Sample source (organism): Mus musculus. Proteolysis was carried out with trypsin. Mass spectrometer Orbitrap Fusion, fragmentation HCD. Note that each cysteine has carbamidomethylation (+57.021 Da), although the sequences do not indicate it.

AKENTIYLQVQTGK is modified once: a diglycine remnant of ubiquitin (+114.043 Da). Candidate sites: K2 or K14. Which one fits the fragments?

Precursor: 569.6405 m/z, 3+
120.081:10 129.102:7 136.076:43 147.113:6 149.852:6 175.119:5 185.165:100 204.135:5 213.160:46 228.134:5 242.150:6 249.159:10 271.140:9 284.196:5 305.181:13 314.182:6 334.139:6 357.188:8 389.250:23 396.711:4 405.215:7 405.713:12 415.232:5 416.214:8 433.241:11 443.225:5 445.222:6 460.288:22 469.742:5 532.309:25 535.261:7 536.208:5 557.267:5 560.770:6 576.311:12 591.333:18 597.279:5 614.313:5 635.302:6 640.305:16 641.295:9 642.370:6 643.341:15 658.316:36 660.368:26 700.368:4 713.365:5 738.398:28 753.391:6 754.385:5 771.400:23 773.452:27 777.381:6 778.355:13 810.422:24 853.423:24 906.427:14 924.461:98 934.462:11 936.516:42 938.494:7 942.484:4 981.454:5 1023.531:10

The peptide is AK(gg)ENTIYLQVQTGK; the site is K2. Take b5 at 658.316, y7 at 773.452 and y8 at 936.516: this evidence fits K2 and not K14.

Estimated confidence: almost certain
Explained peaks: 136.08 (immonium Y) | 936.52 (y8) | 658.32 (b5) | 773.45 (y7) | 660.37 (y6) | 532.31 (y5) | 771.40 (b6) | 640.31 (b5-H2O) | 643.34 (y6-NH3) | 305.18 (y3) | 433.24 (y4) | 934.46 (b7) | 641.30 (b5-NH3) | 416.21 (y4-NH3) | 129.10 (y1-H2O) | 405.22 (YLQ internal) | 147.11 (y1) | 314.18 (b2) | 753.39 (b6-H2O) | 415.23 (a3) | 557.27 (b4) | 443.23 (b3) | 204.14 (y2)